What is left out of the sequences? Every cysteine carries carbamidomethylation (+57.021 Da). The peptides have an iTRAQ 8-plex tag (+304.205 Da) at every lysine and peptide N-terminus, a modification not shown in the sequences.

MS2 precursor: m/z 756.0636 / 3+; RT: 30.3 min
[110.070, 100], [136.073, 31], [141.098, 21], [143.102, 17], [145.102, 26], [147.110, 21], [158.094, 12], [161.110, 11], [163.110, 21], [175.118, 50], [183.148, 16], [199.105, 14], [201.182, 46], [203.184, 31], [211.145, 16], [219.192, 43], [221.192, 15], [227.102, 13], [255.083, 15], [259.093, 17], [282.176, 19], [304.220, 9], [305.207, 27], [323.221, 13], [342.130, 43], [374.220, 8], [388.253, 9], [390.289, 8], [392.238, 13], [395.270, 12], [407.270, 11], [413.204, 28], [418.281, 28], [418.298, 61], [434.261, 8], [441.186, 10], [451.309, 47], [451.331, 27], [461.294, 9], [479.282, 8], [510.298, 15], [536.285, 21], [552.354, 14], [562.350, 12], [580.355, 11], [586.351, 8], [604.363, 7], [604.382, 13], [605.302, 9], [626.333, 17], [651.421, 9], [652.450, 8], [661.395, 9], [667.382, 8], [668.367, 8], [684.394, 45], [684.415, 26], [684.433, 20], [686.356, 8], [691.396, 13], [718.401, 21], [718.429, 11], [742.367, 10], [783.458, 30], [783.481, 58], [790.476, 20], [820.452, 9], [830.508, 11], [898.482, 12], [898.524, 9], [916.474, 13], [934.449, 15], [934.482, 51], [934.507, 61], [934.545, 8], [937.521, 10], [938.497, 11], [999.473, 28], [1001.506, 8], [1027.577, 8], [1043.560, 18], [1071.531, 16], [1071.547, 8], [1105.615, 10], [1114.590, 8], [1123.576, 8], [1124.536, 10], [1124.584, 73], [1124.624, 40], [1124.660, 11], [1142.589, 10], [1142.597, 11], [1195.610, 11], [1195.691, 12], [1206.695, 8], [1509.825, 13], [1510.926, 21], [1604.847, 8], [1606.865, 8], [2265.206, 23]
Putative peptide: LWNTDHAPEDVPLALDR
Est. probability: 99%
Next best: n/a
Explained intensity: 34%; Cleavages seen: 10 of 16; Precursor neutral mass: 2265.169 Da
Explained peaks: 110.070 [imm. H], 158.094 [y(1)-NH3], 175.118 [y(1)], 342.130 [int. PED], 392.238 [y(7)++], 418.298 [b(1)], 536.285 [b(6)++], 604.382 [b(2)], 667.382 [y(6)-NH3], 684.394 [y(6)], 718.429 [b(3)], 742.367 [b(10)++], 783.481 [y(7)], 898.482 [y(8)], 916.474 [b(5)-H2O], 934.482 [b(5)], 1043.560 [a(6)], 1071.547 [b(6)], 1114.590 [a(7)], 1124.584 [y(10)], 1142.589 [b(7)], 1195.610 [y(11)]

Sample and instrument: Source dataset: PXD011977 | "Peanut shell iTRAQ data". The sample was taken from Arachis hypogaea. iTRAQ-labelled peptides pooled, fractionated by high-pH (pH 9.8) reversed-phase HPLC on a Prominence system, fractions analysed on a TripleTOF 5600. Sample details: run type: fraction series; material: shell; extract: high-pH reversed-phase peptide fraction; itraq channels: mixed treatment conditions. Protease: trypsin. MS instrument: TripleTOF 5600.